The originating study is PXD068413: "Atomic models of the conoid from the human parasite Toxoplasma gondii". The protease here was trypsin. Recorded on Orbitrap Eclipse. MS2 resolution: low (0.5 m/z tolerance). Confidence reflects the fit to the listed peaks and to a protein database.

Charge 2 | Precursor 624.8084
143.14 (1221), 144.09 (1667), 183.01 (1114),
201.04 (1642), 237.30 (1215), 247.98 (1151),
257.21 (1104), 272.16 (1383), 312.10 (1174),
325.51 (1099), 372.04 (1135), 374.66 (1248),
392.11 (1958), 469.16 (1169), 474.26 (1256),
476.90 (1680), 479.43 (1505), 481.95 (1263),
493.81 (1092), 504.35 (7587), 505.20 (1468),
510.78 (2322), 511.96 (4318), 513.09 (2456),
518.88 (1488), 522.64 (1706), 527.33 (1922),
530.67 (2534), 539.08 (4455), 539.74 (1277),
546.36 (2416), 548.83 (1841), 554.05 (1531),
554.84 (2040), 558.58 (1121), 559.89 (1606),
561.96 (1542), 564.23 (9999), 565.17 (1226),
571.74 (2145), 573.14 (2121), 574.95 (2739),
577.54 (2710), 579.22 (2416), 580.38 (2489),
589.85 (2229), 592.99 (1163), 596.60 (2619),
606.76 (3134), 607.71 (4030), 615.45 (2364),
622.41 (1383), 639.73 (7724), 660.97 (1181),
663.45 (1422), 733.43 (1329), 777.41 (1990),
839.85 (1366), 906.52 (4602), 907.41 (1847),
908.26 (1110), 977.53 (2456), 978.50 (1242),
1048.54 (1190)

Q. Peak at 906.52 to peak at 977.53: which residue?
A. Observed 71.01, residue mass 71.04, matched to alanine (A).

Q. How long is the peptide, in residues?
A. 13 residues long.

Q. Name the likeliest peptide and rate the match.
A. {"EAAAETTAGAQTK": "secure"}

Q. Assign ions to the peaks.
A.
- y2, 247.98
- y5, 504.35
- y8, 777.41
- y9, 906.52
- y10, 977.53
- y11, 1048.54
- b2, 201.04
- b3, 272.16
- b6, 573.14
- b2-H2O, 183.01
- y5 M+1, 505.20
- y9 M+1, 907.41
- y10 M+1, 978.50